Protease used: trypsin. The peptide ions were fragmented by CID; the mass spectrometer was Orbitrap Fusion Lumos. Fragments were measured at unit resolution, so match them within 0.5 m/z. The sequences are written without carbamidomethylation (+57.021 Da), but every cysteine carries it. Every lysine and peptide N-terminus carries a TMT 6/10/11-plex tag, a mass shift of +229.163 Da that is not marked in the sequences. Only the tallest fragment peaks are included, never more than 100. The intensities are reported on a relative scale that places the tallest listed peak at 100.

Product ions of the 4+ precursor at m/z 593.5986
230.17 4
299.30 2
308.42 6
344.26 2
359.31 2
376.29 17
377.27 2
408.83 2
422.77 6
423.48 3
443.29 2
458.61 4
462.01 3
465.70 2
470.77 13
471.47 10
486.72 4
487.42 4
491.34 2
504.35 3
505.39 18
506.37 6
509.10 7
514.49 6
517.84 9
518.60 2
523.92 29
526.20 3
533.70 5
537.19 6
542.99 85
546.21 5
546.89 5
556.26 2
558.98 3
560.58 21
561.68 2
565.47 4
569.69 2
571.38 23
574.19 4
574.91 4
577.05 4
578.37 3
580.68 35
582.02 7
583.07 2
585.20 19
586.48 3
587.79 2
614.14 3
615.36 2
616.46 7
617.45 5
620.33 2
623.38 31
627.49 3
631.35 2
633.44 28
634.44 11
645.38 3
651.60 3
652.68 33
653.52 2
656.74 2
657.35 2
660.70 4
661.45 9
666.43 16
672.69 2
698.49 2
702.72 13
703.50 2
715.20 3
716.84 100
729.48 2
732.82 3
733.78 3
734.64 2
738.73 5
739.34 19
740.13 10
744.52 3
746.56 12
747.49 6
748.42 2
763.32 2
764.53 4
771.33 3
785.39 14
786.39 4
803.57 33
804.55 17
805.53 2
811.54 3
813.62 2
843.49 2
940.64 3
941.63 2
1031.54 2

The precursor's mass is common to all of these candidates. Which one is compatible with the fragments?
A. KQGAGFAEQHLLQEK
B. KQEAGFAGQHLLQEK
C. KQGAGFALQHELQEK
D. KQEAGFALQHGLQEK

Candidate D.

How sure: 0.99
Annotated peaks:
  716.84 b9++
  542.99 b11+++
  580.68 b12+++
  652.68 b8++
  803.57 y5
  623.38 b13+++
  523.92 b10+++
  633.44 y3
  560.58 b6++
  505.39 y2
  376.29 y1
  804.55 y5 isotope
  666.43 b14+++
  785.39 b10++ or y5-H2O
  470.77 y6++
  746.56 y4
  634.44 y3 isotope
  747.49 y4 isotope
  506.37 y2 isotope
  764.53 y12++
  940.64 y6
  377.27 y1 isotope
  698.49 b2-NH3
  941.63 y6 isotope